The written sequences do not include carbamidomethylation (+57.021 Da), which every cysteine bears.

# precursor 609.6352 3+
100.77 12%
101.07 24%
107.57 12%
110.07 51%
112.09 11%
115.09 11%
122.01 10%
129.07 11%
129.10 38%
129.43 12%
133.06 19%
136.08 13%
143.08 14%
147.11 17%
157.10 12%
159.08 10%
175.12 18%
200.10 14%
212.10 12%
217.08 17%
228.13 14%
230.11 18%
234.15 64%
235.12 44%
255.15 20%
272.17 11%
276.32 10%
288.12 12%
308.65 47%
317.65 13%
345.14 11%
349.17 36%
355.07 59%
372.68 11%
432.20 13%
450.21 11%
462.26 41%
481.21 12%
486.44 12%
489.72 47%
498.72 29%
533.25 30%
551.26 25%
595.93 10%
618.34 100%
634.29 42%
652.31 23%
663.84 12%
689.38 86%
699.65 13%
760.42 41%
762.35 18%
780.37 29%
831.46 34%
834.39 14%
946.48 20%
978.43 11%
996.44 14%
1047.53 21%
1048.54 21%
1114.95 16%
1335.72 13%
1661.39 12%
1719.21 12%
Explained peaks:
147.11,y1 +K
234.15,y2 +S
349.17,y3 +D
462.26,y4 +L
618.34,y6 +GV
689.38,y7 +A
760.42,y8 +A
831.46,y9 +A
946.48,y10 +D
1047.53,y11 +T
235.12,b2 +HP
450.21,b5 +GGT
551.26,b6 +T
652.31,b7 +T
780.37,b8 +Q
996.44,b10 +TD
498.72,b10++
129.10,y1-H2O
432.20,b5-H2O
533.25,b6-H2O
634.29,b7-H2O
317.65,b7-H2O++
762.35,b8-H2O
978.43,b10-H2O
489.72,b10-H2O++
115.09,internal AA-CO
129.07,internal AG
143.08,internal AA
157.10,internal GV
159.08,internal GT
200.10,internal AAG
212.10,internal PGG
217.08,internal TD
228.13,internal AGV
230.11,internal TQ
288.12,internal TDA
345.14,internal QTD
101.07,immonium Q
110.07,immonium H
1048.54,y11 isotope
Peptide call: HPGGTTTQTDAAAGVLDSK
Match confidence: 99%
Competing matches: none close
Modified residues: none
Chemical formula: C75H123N23O30
Bond coverage: 14 of 18
Protein match: ESX-1 secretion-associated protein EspG1 (espG1, P96210)
Location: 208-226
Taxon: Mycobacterium tuberculosis
Neutral mass: 1825.884 Da
Order taken from the database: H1-P2, G3-T5, G14-V15

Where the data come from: Organisms in this study: Homo sapiens and Mycobacterium tuberculosis H37Rv. EBC lyophilised; 35 µg protein in 5% SDS, TCEP/chloroacetamide, S-Trap trypsin digestion; nanoLC C18 50 cm, 60 min gradient, Q Exactive HF-X DDA top12 HCD; Mascot search against human and M. tuberculosis H37Rv. Sample conditions: material: exhaled breath condensate; extract: total protein, trypsin digest. Protease for the digest: trypsin. The spectra were recorded on Q Exactive HF-X.